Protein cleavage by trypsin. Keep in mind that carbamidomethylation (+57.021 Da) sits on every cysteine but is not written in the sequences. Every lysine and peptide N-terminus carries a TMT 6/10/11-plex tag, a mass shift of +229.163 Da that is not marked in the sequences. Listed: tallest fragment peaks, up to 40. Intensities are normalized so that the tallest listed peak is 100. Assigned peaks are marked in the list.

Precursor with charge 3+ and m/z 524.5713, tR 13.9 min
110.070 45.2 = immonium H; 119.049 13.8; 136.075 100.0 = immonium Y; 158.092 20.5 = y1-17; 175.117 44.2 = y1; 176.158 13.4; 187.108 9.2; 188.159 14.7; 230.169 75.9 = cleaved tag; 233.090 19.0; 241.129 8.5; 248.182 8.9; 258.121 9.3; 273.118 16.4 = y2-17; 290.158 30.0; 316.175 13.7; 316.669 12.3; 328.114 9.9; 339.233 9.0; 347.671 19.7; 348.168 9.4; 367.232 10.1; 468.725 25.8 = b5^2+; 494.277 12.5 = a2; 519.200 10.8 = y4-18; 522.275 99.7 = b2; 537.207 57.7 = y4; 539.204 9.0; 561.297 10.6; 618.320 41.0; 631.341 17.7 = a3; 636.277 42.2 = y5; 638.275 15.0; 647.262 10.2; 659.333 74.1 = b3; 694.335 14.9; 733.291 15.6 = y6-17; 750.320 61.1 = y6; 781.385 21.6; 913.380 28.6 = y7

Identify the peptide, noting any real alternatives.
YEHYNVCSDR [99%]

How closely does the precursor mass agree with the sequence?
The error is -7.4 ppm, given a calculated m/z of 524.5752.

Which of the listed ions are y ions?
y1, y4, y5, y6 and y7.